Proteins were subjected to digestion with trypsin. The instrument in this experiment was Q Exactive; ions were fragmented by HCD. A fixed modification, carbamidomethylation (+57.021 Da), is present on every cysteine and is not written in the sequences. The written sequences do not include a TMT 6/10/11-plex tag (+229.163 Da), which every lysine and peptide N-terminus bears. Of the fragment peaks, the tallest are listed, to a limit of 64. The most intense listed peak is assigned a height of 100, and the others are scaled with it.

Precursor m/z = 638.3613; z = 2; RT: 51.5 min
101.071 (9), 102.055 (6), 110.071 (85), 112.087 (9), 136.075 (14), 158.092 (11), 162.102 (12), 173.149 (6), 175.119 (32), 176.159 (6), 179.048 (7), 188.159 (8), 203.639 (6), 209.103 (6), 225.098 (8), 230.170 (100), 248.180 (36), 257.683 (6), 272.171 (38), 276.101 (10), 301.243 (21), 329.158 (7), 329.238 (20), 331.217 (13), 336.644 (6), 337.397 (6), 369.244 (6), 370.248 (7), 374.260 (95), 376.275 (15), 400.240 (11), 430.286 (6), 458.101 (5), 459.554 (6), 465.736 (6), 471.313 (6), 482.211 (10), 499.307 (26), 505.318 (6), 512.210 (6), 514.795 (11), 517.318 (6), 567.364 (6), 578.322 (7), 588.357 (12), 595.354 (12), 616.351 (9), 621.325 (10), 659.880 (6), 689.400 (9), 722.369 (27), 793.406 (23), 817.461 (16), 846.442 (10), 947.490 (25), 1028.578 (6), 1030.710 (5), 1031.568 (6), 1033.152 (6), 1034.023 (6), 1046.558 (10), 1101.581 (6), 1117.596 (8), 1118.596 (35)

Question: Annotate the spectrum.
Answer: y1 = 175.119; y8 = 846.442; y9 = 947.490; b1 = 329.238; b2 = 430.286; b3 = 517.318; b4 = 588.357; b5 = 689.400; b6 = 817.461; y1-NH3 = 158.092; y3-NH3 = 329.158; y9-NH3^2+ = 465.736; b3-H2O = 499.307; a1 = 301.243; imm(Q) = 101.071; imm(R-NH3) = 112.087; whole tag = 230.170

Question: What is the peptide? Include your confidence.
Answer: VTSATQLNGR
Confidence: confident

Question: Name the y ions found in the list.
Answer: y1, y8 and y9.

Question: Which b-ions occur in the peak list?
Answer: b1, b2, b3, b4, b5 and b6.

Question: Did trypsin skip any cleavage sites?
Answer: None present.

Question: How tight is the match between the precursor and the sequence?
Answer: A theoretical m/z of 638.3646 puts the error at -5.1 ppm.